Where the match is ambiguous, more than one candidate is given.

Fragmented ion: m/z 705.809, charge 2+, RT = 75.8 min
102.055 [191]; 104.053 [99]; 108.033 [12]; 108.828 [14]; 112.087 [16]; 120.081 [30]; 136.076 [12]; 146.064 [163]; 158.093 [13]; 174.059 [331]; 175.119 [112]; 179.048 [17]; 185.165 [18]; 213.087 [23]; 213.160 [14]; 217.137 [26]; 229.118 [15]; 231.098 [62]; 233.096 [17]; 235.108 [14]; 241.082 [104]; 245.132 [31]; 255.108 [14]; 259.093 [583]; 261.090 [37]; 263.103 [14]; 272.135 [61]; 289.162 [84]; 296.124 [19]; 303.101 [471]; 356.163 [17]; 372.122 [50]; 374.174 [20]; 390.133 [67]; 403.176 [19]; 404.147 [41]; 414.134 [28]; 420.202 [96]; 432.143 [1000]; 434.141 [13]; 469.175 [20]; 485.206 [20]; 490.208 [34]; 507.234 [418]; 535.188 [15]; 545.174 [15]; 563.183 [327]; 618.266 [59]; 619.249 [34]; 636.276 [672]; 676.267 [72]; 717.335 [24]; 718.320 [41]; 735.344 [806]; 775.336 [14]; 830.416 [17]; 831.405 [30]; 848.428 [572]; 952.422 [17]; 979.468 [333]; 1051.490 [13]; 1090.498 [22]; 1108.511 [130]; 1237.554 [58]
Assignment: (ac)-MEEMLVESMNR - secure, 99%
Mods: acetylation on the N-terminus; Formula: C56H95N15O21S3; Matched intensity: 97%; Bond coverage: 10 of 10; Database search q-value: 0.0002; Protein match: Dolichyl-diphosphooligosaccharide-protein glycosyltransferase subunit TMEM258 (LOC116306875, A0A6P8J078); Protein positions: 1-11; Order not shown by the fragments: none
Assignments: immonium E = 102.055, immonium M = 104.053, immonium R-NH3 = 112.087, a1 = 146.064, y1-NH3 = 158.093, b1 = 174.059, y1 = 175.119, LV-CO internal = 185.165, LV internal = 213.160, ML-CO internal = 217.137, VE internal = 229.118, EE-CO internal = 231.098, EM-CO internal = 233.096, EE-H2O internal = 241.082, ML internal = 245.132, EE internal = 259.093, EM internal = 261.090, y2-NH3 = 272.135, y2 = 289.162, b2 = 303.101, EML-H2O internal = 356.163, EEM-H2O internal = 372.122, EML internal = 374.174, EEM internal = 390.133, y3-NH3 = 403.176, a3 = 404.147, b3-H2O = 414.134, y3 = 420.202, b3 = 432.143, y4-NH3 = 490.208, y4 = 507.234, a4 = 535.188, b4-H2O = 545.174, b4 = 563.183, y5-H2O = 618.266, y5-NH3 = 619.249, y5 = 636.276, b5 = 676.267, y6-H2O = 717.335, y6-NH3 = 718.320, y6 = 735.344, b6 = 775.336, y7-H2O = 830.416, y7-NH3 = 831.405, y7 = 848.428, y8 = 979.468, y9-H2O = 1090.498, y9 = 1108.511, y10 = 1237.554

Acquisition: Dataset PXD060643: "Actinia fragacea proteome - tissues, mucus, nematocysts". The sample is from Actinia fragacea. Digestion enzyme: trypsin. Acquisition details: instrument Q Exactive HF, fragmentation HCD.